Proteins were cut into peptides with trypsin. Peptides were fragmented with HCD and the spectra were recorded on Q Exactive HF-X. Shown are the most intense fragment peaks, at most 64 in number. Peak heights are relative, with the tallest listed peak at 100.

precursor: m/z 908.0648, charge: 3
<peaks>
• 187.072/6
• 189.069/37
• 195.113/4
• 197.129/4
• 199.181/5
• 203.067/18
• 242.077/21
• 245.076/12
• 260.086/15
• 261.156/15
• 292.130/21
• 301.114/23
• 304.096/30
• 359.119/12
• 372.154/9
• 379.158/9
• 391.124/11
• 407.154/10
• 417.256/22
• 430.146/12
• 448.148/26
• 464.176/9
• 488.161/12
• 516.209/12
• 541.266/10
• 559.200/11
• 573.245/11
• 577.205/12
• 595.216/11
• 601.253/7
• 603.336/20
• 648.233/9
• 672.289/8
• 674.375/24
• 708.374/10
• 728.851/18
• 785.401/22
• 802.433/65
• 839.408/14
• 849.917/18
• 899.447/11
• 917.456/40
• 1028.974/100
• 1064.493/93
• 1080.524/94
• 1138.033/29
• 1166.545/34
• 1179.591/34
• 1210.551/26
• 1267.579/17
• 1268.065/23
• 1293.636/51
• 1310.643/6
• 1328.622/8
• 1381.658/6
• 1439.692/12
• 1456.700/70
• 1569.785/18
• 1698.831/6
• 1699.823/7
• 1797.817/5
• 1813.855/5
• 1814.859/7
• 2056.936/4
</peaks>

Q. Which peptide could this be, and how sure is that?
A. GMDSGFAGGEDEIYNVYDQAWRGGK (99%)

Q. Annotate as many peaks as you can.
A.
261.16  y3 +GGK
417.26  y4 +R
603.34  y5 +W
674.38  y6 +A
802.43  y7 +Q
917.46  y8 +D
1080.52  y9 +Y
1179.59  y10 +V
1293.64  y11 +N
1456.70  y12 +Y
728.85  y12++
1569.79  y13 +I
785.40  y13++
1698.83  y14 +E
849.92  y14++
1813.86  y15 +D
2056.94  y18 +GGE
1028.97  y18++
1064.49  y19++ +A
1138.03  y20++ +F
1166.55  y21++ +G
1267.58  y23++ +DS
189.07  b2 +GM
304.10  b3 +D
391.12  b4 +S
448.15  b5 +G
595.22  b6 +F
899.45  y8-H2O
577.21  b6-H2O
187.07  GE internal
203.07  DS internal
242.08  DSG-H2O internal
245.08  ED internal
260.09  DSG internal
292.13  SGF internal
359.12  GGED internal
407.15  YDQ internal
1699.82  y14 M+1
1814.86  y15 M+1

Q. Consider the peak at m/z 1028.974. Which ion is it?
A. m/z 1028.974 is due to y18++, that is, the last 18 residues (GGEDEIYNVYDQAWRGGK), charge 2+.